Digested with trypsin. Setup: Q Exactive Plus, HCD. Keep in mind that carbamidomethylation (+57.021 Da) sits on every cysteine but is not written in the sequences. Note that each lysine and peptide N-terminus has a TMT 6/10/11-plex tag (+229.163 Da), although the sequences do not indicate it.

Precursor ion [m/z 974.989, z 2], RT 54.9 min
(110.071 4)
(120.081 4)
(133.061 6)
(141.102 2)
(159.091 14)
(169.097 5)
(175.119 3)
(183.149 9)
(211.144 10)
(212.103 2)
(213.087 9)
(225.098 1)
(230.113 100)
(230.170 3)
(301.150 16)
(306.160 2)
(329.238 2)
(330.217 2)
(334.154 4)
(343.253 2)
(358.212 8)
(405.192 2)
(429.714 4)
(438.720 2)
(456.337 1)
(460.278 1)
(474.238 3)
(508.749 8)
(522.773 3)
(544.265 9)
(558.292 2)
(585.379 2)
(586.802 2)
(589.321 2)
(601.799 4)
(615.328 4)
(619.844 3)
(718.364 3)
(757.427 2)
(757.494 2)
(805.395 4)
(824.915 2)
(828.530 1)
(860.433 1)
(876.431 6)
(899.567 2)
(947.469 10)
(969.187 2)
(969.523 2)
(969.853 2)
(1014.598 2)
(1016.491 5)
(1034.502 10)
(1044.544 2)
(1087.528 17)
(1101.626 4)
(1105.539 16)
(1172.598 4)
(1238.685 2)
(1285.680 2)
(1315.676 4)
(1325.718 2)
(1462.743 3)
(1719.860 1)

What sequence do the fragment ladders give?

Precursor m/z 974.989, charge 2+, neutral mass 1947.963 Da.

y ions: C-terminus first, starting mass water plus a proton (19.018):
y1 133.061: +114.043 = N
y2 230.113: +97.052 = P
y3 301.150: +71.037 = A
Remainder from the last y ion to MH+: 1647.82 = an unresolved gap

The b-ion series, read from the N-terminus, with a start of 1.007 (one proton):
b1 329.238: +328.231 = V with the terminal +229.16
b2 460.278: +131.040 = M
b3 589.321: +129.043 = E
b4 718.364: +129.043 = E
b5 805.395: +87.031 = S
b6 876.431: +71.036 = A
b7 947.469: +71.038 = A
b8 1034.502: +87.033 = S
b9 1105.539: +71.037 = A
b11 1315.676: +210.137 = a gap that may be L/I + P (this step gives no order)
b12 1462.743: +147.067 = F
b14 1719.860: +257.117 = a gap that may be A + W, or E + Q (this step gives no order)
Whole peptide (MH+, less water) minus the last b ion: 211.10 = a gap that may be N + P (this step gives no order)

From b 1462.743, y 301.150 and the neutral mass: 186.09 = W

Result: VMEESAASA[gap 210.137]FWAPN, incomplete where a mass is shown.

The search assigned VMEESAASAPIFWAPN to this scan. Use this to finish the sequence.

PI weighs 210.137, for the gap of 210.137.
Whole peptide: calculated 1947.960 Da, measured 1947.963.

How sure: 99%
Interpreted peaks:
120.081	Imm-F
133.061	y1
141.102	int(AP-CO)
159.091	Imm-W
169.097	int(AP)
183.149	int(PI-CO)
211.144	int(PI)
212.103	y2-H2O
213.087	y2-NH3
230.113	y2
230.170	tag ion
301.150	y3
306.160	int(FW-CO)
329.238	b1
334.154	int(FW)
358.212	int(PIF)
405.192	int(FWA)
460.278	b2
589.321	b3
615.328	int(PIFWA)
718.364	b4
805.395	b5
876.431	b6
947.469	b7
1016.491	b8-H2O
1034.502	b8
1087.528	b9-H2O
1105.539	b9
1315.676	b11
1462.743	b12
1719.860	b14